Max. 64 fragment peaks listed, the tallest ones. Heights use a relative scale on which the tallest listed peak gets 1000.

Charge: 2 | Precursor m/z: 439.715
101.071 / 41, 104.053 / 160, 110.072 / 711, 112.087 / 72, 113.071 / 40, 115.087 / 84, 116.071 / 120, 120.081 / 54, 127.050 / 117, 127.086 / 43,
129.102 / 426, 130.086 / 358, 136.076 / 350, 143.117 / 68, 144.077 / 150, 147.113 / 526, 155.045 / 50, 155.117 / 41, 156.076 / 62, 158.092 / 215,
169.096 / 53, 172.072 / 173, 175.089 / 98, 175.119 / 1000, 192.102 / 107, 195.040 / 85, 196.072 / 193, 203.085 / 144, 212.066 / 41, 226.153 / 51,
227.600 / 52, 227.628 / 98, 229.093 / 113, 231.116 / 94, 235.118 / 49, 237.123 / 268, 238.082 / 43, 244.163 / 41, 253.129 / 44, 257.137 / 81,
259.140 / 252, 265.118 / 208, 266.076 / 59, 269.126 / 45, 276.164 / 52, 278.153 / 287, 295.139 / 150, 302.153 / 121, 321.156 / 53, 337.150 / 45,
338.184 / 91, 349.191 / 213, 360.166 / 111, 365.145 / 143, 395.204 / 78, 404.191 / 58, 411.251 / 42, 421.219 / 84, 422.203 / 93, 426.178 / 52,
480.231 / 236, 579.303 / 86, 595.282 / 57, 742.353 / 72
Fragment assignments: {"y1": 147.11, "y1-H2O": 129.10, "y1-NH3": 130.09, "y2": 278.15, "y4": 480.23, "y3": 349.19, "b2": 172.07, "imm M": 104.05, "a2": 144.08, "int AVM": 302.15, "b3": 229.09, "y5": 579.30, "b2-NH3": 155.05, "b3-NH3": 212.07}
Suggested sequence: NGGAVMAMK
Posterior probability: 99%
Mods: none | Calculated monoisotopic mass: 877.4150 Da | Bonds covered: 7 of 8 | Species: Homo sapiens | Precursor neutral mass: 877.415 Da

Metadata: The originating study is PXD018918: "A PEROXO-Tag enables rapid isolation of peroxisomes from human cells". This one is from Homo sapiens. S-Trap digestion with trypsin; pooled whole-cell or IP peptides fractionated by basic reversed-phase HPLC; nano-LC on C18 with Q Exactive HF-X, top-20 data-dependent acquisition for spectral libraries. Experimental condition: strain: HEK293T; material: whole-cell lysate; extract: none (whole-cell digest); pool: Control-PEROXO and HA-PEROXO cells combined, high pH fractionated. Enzymatic digestion was performed using trypsin. Recorded on Q Exactive HF-X.